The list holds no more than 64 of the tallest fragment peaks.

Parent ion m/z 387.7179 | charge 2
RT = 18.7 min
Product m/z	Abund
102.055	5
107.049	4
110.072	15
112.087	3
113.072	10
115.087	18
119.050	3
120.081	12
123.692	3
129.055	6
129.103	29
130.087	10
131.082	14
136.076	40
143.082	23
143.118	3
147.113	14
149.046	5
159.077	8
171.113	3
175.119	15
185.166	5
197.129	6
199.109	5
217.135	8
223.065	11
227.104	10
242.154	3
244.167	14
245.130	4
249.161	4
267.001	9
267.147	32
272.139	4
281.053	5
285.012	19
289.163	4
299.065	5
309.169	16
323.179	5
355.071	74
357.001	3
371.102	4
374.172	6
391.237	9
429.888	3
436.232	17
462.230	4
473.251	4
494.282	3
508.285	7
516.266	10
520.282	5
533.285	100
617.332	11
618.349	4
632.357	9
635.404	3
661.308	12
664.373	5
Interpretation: AAVPFNR, 98%
Chemical formula: C35H55N11O9
Mass error: +3.6 ppm
Share of listed intensity explained: 34%
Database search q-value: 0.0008
Source protein: Glycine--tRNA ligase 1, mitochondrial (GRS1, P38088)
Position in protein: 34-40
Peak identities:
ion	m/z
y1 +R	175.119
y2 +N	289.163
y3 +F	436.232
y4 +P	533.285
y4²⁺	267.147
y5 +V	632.357
b2 +AA	143.082
b3 +V	242.154
y2-NH3	272.139
a2	115.087
imm. R-NH3	112.087
imm. F	120.081

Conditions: The biological source of the sample is Saccharomyces cerevisiae. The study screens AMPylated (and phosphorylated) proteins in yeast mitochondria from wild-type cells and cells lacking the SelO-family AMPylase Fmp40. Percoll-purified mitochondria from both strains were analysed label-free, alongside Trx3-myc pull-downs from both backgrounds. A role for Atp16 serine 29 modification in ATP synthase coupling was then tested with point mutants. Recorded for this sample: material: mitochondria; genotype: wild type; method: Orbitrap Exploris 480, DDA positive mode. Digest: trypsin. Fragmentation mode: HCD.